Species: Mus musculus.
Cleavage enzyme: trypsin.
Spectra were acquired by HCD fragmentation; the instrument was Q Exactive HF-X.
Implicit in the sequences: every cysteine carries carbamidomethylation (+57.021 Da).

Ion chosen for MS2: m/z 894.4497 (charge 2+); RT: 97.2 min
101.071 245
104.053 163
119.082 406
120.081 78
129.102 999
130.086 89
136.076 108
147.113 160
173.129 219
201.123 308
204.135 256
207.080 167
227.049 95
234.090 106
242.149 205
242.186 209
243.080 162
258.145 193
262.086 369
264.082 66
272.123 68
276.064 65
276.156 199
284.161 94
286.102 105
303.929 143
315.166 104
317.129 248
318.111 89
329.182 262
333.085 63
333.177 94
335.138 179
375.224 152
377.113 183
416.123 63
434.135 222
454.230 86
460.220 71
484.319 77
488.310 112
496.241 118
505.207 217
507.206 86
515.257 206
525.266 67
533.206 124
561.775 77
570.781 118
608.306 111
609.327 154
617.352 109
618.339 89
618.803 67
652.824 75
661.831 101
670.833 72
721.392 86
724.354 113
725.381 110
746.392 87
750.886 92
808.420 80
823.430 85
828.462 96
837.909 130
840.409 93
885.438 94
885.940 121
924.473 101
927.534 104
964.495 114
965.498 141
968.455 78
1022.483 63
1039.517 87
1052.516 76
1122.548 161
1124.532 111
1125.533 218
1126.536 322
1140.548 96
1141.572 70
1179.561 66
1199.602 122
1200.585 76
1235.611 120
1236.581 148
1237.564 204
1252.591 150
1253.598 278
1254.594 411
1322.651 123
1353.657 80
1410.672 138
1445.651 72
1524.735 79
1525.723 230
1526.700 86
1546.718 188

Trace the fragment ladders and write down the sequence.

Taking the precursor at m/z 894.4497 with its charge of 2+, we get a neutral mass of 1786.885 Da.

y series, read from the C-terminus, beginning at water plus a proton (19.018):
y1 147.113: +128.095 = K
y2 204.135: +57.022 = G
y3 333.177: +129.042 = E
y4 496.241: +163.064 = Y
y5 609.327: +113.086 = L/I
y6 724.354: +115.027 = D
y7 823.430: +99.076 = V
y8 924.473: +101.043 = T
y9 1052.516: +128.043 = Q
y10 1199.602: +147.086 = F
y12 1445.651: +246.049 = possibly D + M (order not shown)
y13 1546.718: +101.067 = T
The whole peptide (MH+) lies 241.17 above the last y ion, matching possibly K + L/I (order not shown)

b series, N-terminal residue first, counted from a proton (1.007):
b2 242.186: +241.179 = possibly K + L/I (order not shown)
b(n) 1179.561: +937.375 = an unassigned stretch

That gives [241.179 Da]T[246.049 Da]FQTVDLYEGK; these steps do not settle the rest. Read L as L or I.

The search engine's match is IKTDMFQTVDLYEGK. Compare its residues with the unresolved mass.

241.179: IK, 241.179 by calculation
246.049: DM, 246.067 by calculation
Total: 1786.881 Da calculated, 1786.885 Da from the precursor.

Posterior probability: 0.99
Matched peaks:
101.071  imm(Q)
104.053  imm(M)
120.081  imm(F)
129.102  y1-H2O
130.086  y1-NH3
136.076  imm(Y)
147.113  y1
204.135  y2
242.186  b2
315.166  y3-H2O
333.177  y3
454.230  y8-NH3 2+
496.241  y4
609.327  y5
724.354  y6
823.430  y7
837.909  y14 2+
885.438  precursor-H2O 2+
885.940  precursor-NH3 2+
924.473  y8
1052.516  y9
1179.561  b10
1199.602  y10
1445.651  y12
1546.718  y13